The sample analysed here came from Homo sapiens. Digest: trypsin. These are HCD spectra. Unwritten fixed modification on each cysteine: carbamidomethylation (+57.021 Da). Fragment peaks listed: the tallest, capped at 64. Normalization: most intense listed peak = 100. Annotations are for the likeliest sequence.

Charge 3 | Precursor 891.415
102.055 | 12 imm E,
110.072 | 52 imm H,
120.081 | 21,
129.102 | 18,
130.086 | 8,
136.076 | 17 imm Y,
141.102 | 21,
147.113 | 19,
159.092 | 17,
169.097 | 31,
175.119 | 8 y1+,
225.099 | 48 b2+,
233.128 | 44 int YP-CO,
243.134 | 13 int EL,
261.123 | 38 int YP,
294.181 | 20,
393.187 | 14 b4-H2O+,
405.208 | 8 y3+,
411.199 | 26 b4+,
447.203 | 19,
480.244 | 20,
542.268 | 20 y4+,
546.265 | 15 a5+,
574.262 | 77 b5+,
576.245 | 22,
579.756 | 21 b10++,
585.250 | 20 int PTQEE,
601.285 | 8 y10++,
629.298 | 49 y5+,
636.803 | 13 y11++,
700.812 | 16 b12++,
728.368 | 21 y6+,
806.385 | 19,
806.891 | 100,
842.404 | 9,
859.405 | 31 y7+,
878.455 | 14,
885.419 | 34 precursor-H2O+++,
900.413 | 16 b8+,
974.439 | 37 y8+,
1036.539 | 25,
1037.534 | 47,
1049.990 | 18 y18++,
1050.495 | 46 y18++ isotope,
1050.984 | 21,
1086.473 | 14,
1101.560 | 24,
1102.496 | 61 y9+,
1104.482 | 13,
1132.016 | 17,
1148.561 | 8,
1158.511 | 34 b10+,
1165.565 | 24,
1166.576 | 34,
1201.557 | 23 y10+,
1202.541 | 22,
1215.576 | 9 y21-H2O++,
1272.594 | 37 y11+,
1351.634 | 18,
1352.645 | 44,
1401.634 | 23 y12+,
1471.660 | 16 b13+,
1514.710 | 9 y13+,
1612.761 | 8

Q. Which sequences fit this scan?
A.
1. HSSVYPTQEELEAVQN[Deamidated]MVSHTER (almost certain, 98%)

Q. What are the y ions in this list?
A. y1, y3, y4, y5, y6, y7, y8, y9, y10, y11, y12, y13 and y18.